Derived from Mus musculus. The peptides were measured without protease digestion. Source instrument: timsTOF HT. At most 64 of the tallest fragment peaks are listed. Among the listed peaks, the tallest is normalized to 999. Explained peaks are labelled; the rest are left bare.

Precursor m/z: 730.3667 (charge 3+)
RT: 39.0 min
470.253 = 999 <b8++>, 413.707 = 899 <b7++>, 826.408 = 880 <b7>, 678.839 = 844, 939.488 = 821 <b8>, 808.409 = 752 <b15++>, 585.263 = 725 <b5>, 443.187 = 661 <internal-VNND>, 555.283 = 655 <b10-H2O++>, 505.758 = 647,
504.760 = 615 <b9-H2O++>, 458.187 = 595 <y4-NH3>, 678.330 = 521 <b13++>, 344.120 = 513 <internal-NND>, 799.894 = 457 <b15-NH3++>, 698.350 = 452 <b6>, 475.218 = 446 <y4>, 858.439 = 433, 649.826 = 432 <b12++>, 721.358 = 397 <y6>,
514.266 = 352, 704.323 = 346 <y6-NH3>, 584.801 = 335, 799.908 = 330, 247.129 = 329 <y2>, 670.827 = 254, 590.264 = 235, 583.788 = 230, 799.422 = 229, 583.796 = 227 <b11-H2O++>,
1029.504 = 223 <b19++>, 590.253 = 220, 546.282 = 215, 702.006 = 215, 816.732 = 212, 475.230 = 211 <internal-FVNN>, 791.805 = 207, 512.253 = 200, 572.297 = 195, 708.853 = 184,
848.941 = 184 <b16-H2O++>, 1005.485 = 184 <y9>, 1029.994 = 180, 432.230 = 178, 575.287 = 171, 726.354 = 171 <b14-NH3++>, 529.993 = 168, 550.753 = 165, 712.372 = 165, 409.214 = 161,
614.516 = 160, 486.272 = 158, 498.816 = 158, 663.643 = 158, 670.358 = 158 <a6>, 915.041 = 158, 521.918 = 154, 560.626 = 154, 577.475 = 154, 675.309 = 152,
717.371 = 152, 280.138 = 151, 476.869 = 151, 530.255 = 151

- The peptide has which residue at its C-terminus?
  L/I, leucine or isoleucine.

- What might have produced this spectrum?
  * RPDSELQLSTGNGLFVNNDL, probability 99%